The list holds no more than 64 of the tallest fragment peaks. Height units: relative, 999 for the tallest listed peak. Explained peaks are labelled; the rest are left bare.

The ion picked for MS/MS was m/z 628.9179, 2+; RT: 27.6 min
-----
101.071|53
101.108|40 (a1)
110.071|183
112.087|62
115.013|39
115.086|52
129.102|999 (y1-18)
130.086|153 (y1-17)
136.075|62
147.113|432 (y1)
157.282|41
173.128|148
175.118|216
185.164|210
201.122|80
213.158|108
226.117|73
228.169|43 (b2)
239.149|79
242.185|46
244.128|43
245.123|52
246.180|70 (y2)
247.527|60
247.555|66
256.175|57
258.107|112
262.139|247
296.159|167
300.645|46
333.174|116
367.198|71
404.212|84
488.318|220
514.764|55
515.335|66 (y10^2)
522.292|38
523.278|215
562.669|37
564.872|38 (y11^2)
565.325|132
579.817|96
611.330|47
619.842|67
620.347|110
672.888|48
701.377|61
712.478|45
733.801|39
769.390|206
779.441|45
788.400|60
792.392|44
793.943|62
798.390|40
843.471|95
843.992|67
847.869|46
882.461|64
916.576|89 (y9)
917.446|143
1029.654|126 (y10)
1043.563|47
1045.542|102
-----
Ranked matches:
* KVIATKVLGTVK [45%]
* KVLATKVLGTVK [45%]
Mass alone cannot separate the I and L versions.
Precursor neutral mass: 1255.821 Da

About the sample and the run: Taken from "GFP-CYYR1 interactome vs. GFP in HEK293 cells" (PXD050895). Species: Homo sapiens. Sample details: strain: HEK293; material: cell lysate; extract: GFP-Trap affinity pull-down. The digestion used trypsin. Acquisition: HCD on Q Exactive HF-X.